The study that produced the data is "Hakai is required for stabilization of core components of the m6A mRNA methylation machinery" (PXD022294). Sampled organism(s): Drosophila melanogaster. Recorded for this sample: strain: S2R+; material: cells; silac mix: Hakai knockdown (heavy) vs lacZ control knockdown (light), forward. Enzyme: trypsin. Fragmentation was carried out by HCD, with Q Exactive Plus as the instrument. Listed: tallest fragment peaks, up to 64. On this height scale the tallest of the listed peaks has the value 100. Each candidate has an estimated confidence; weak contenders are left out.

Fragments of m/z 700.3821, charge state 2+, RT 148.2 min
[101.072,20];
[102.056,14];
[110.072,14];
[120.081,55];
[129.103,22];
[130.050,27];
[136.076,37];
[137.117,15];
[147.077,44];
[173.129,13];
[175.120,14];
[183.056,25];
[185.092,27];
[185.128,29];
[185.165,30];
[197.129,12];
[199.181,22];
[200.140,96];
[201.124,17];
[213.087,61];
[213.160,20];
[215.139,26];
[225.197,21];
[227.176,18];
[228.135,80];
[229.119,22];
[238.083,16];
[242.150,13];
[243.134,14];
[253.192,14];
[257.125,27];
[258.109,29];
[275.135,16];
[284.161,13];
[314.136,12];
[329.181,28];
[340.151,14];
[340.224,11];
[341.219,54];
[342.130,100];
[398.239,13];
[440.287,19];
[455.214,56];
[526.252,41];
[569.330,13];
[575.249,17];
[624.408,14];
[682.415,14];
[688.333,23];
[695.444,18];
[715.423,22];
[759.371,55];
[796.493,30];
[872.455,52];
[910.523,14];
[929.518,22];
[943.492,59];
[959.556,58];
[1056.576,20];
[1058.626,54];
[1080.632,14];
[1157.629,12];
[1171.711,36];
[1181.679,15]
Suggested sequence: ELDLDVFAASLAK[Label:13C(6)15N(2)] (prob. 0.30)
Observed mass: 1398.750 Da
Peak identities: a1 (102.06) | imm. F (120.08) | y1-H2O (137.12) | a2 (215.14) | b2 (243.13) | b3-H2O (340.15) | y7 (715.42) | y8-H2O (796.49) | y9 (929.52) | y11 (1157.63)